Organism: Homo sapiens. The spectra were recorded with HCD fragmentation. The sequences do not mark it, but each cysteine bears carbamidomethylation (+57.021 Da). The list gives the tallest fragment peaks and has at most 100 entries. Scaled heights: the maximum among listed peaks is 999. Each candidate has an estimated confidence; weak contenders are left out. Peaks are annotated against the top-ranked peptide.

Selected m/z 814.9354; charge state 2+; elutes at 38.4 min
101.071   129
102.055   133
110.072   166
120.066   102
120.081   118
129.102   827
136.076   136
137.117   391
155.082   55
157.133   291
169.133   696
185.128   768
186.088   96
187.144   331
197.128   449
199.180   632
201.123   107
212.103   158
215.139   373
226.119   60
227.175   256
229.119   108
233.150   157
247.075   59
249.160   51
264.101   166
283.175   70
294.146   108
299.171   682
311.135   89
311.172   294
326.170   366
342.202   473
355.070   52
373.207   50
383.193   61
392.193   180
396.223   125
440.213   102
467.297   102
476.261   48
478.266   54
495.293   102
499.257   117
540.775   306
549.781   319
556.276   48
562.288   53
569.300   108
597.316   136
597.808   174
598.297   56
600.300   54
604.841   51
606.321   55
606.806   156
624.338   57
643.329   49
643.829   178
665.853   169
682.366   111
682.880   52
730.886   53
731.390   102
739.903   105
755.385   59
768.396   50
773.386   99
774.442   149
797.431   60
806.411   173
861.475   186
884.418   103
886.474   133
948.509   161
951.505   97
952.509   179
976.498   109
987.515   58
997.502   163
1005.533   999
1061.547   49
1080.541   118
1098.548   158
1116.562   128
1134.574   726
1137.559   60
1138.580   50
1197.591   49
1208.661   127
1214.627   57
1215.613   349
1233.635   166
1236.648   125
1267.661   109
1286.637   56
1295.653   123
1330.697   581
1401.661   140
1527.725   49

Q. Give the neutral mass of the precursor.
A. Multiplying (m/z − 1.00728) by 2 gives a neutral mass of 1627.856 Da.

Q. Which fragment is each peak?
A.
imm. Q	101.071
y1-H2O	102.055
y1	120.066
a2	157.133
b2	185.128
y2-H2O	215.139
y2	233.150
b3	299.171
int. NPV	311.172
int. PVE	326.170
int. PVEG	383.193
b4	396.223
int. NPVE	440.213
a5	467.297
b5-NH3	478.266
b5	495.293
b6-H2O	606.321
b6	624.338
y13++	665.853
b8	768.396
y7	774.442
y8	861.475
y9	948.509
y10-H2O	987.515
y10	1005.533
y11-H2O	1116.562
y11	1134.574
y12	1233.635
y13	1330.697

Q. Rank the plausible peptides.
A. IANPVEGSSGRQVTIT
Estimated confidence: confident, 99%

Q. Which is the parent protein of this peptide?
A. Poly(rC)-binding protein 1 (PCBP1, Q15365), residues 315 to 330.

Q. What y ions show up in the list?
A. y1, y2, y7, y8, y9, y10, y11, y12 and y13.

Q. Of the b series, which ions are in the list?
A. b2, b3, b4, b5, b6 and b8.

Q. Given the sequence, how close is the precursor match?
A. Calculation gives m/z 814.9338, hence an error of +2.0 ppm.